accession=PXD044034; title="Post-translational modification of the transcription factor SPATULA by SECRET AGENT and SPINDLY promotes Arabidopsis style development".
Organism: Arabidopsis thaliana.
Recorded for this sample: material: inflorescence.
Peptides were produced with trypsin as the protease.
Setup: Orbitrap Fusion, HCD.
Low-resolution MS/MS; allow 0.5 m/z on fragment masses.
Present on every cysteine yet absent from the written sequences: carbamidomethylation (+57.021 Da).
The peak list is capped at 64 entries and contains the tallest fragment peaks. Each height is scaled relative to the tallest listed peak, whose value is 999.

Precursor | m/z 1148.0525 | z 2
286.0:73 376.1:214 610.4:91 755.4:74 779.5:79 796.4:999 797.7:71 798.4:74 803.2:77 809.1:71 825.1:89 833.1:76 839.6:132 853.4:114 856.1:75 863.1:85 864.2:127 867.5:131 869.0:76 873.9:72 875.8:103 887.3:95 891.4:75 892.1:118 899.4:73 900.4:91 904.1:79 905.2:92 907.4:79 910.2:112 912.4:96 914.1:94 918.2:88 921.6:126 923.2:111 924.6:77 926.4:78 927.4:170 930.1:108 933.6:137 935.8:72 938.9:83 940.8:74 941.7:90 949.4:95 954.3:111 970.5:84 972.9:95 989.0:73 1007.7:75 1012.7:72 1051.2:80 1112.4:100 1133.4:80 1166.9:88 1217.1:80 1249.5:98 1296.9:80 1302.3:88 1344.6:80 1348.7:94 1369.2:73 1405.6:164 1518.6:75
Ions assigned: 286.0 = b3-18; 376.1 = y3; 796.4 = y7; 867.5 = b18^2; 1112.4 = y11; 1249.5 = y12; 1348.7 = y13; 1405.6 = y14; 1518.6 = y15
Sequence: TTTTTASLIGVHGSGDPHADNSR
Probability correct: 90%
Mods: none; Chemical formula: C93H151N31O37; Calculated monoisotopic mass: 2294.0887 Da; Precursor error: +0.8 ppm; Intensity explained: 28%; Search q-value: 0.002; Observed mass: 2294.090 Da; Peptide ends: one end was not made by the enzyme; Stretches of unproven order: T1-L8, G13-D16, P17-H18, A19-D20, N21-R23